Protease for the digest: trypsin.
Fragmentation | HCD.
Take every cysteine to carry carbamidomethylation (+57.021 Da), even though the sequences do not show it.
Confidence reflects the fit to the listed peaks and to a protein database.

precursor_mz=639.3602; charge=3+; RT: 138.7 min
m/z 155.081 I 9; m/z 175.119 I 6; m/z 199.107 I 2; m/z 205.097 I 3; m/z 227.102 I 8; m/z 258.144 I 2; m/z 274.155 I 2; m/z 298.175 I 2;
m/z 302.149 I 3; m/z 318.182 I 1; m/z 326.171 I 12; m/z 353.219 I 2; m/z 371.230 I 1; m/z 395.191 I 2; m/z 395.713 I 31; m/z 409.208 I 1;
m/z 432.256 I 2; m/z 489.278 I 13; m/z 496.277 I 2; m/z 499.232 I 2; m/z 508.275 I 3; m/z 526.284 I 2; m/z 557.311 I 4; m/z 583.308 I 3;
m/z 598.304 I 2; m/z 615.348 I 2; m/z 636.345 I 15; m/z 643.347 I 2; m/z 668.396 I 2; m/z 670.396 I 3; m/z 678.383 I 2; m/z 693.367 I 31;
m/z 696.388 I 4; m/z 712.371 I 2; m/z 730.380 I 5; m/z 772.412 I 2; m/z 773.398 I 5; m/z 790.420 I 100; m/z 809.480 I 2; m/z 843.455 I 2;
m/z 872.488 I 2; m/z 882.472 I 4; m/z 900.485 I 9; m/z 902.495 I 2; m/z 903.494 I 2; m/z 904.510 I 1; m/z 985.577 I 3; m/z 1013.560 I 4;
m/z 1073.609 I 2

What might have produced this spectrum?
FGLPEVSLGLIPGFGGTVR (confidence 99%)

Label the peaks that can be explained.
internal PG 155.081 | y1 175.119 | internal PE-28 199.107 | b2 205.097 | internal PE 227.102 | internal SLG 258.144 | internal PGF 302.149 | b3 318.182 | internal PEV 326.171 | internal SLGL 371.230 | y8^2+ 395.713 | y4 432.256 | y5 489.278 | internal PEVSL 526.284 | internal PEVSLG 583.308 | a6 615.348 | y6 636.345 | b6 643.347 | y14-17^2+ 678.383 | y7 693.367 | b7-18 712.371 | b7 730.380 | y8-18 772.412 | y8-17 773.398 | y8 790.420 | b8 843.455 | a9 872.488 | b9-18 882.472 | b9 900.485 | y9 903.494 | a10 985.577 | b10 1013.560 | y11 1073.609

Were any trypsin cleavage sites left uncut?
Zero.

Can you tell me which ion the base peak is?
m/z 790.420 corresponds to y8, i.e. the last 8 residues (PGFGGTVR), charge 1+.